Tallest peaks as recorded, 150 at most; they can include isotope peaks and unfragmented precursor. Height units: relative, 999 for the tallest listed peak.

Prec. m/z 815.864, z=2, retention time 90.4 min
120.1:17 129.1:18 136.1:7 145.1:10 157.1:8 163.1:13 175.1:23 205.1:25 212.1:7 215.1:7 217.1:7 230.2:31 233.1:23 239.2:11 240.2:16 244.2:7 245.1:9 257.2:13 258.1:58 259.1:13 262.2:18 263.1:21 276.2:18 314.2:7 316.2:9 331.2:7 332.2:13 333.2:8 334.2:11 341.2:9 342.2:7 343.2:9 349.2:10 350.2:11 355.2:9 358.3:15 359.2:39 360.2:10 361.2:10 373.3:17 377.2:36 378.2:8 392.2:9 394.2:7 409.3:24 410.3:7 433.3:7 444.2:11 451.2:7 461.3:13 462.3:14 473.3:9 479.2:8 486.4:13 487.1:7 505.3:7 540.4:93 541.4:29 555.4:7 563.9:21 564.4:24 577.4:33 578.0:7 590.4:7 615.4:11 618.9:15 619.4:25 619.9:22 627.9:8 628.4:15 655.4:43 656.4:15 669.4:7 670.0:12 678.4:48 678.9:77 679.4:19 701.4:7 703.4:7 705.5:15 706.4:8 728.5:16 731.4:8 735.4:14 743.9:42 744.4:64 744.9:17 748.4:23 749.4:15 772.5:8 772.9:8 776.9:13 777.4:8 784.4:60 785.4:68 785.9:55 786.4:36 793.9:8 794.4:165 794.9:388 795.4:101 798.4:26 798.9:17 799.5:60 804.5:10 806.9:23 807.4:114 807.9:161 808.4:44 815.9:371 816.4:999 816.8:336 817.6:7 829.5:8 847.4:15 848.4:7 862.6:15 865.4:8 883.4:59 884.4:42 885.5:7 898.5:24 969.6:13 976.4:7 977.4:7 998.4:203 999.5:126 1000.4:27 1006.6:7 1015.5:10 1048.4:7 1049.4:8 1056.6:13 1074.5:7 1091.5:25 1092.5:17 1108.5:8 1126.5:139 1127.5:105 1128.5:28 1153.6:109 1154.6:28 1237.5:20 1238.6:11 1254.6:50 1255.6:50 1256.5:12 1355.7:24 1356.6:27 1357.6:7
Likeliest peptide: [Carbamyl]-TMTQKDVEDMFSR (0.90)
Elemental formula: C66H107N19O25S2
Source protein: ELAV-like protein 1 (ELAVL1, Q15717)
Position in protein: 116-128
Residues whose order the peaks leave open: none
Ion assignments: imm F 120.1, b1 145.1, y1 175.1, y2-NH3 245.1, b2-H2O 258.1, y2 262.2, b2 276.2, a3 349.2, b3-H2O 359.2, b3-H2O iso1 360.2, b3 377.2, b3 iso1 378.2, y3-NH3 392.2, y3 409.3, y3 iso1 410.3, y4 540.4, y4 iso1 541.4, y5 655.4, y5 iso1 656.4, y11 2+ 678.4, b6-NH3 731.4, y12 2+ 743.9, b6 748.4, y6 784.4, b7-H2O 829.5, b7 847.4, b7 iso1 848.4, y7-H2O 865.4, y7 883.4, y7 iso1 884.4, y8 998.4, y8 iso1 999.5, b9 1091.5, b9 iso1 1092.5, y9 1126.5, y9 iso1 1127.5, y10-NH3 1237.5, y10-NH3 iso1 1238.6, y10 1254.6, y11 1355.7

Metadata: The biological source of the sample is Homo sapiens. Enzymatic digestion was performed using trypsin. Spectra were acquired by HCD fragmentation; the instrument was Orbitrap Fusion Lumos. Fragment tolerance: 0.5 m/z.